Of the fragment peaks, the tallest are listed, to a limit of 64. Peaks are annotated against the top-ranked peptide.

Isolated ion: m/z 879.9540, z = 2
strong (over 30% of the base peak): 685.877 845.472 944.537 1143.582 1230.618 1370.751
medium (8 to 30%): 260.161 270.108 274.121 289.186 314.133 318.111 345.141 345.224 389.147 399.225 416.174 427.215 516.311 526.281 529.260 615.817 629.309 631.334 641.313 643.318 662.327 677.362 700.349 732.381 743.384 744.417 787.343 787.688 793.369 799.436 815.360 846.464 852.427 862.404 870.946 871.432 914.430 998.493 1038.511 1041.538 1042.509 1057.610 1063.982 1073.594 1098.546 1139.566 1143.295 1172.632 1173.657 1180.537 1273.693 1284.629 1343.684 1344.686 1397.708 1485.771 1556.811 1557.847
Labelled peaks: 289.186: y3 +AAK, 516.311: y5 +QV, 631.334: y6 +D, 744.417: y7 +L, 845.472: y8 +T, 944.537: y9 +V, 1057.610: y10 +L, 1172.632: y11 +D, 1273.693: y12 +T, 1370.751: y13 +P, 685.877: y13²⁺, 1485.771: y14 +D, 743.384: y14²⁺, 1556.811: y15 +A, 274.121: b3 +AMA, 389.147: b4 +D, 815.360: b8, 914.430: b9 +V, 677.362: y13-NH3²⁺, 870.946: prec-H2O²⁺, 871.432: prec-NH3²⁺, 314.133: internal DPT, 318.111: internal MAD, 427.215: internal PTDL, 526.281: internal PTDLV
Assignment: AMADPTDLVTLDQVAAK
Assignment confidence: 99%
Other contenders: none found
Formula: C75H127N19O27S
Calculated mass: 1757.8870 Da
Matched intensity: 51%
Bond coverage: 12 of 16
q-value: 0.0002
Protein match: General secretory system II protein E, N-terminal domain protein (MXAN_1090, Q1DDC3)
Protein positions: 106-122
Neutral mass: 1757.893 Da
Order taken from the database: A1-M2, Q13-V14, A15-K17

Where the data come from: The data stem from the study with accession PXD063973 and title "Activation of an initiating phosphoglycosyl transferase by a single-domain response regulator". The sample was taken from Myxococcus xanthus DK 1622. Conditions of this sample: strain: DK1622 background; material: cells. The proteins had been digested by trypsin. Fragmentation was carried out by HCD, with Orbitrap Exploris 480 as the instrument.